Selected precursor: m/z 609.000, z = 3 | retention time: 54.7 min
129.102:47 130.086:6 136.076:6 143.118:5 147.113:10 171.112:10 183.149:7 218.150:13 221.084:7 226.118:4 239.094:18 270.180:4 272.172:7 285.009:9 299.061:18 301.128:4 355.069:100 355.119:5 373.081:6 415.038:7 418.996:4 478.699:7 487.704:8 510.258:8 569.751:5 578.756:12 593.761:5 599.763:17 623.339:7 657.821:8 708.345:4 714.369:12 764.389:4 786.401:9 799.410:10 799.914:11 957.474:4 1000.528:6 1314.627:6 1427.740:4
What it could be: {"KVAVLGGDGNKYIYEAK": "99%"}
PTMs: none; Molecular formula: C83H133N21O25; Theoretical neutral mass: 1823.9781 Da; Intensity explained: 36%; Bonds covered: 8 of 16; Protein: GTP cyclohydrolase 1 type 2 homolog (BATR1942_10895, A0ABM5LZ70); Precursor neutral mass: 1823.978 Da; Order not fixed by the main ion series: K1-V2, A3-V4, G6-K11, Y14-E15
Explained peaks:
y1-18 129.10
y1-17 130.09
imm Y 136.08
y1 147.11
y2 218.15
VAV internal 270.18
y4 510.26
y5 623.34
y12(2+) 657.82
y13(2+) 714.37
y6 786.40
y15(2+) 799.41
y15(2+) iso1 799.91
y12 1314.63
y13 1427.74

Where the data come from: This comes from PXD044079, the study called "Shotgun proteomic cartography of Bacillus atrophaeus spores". The sample is from Bacillus atrophaeus ATCC 9372. The sample: strain: ATCC 9372; material: spores; extract: SDS-PAGE single band, trypsin digest. Digestion protease: trypsin. Mass spectrometer: Q Exactive HF.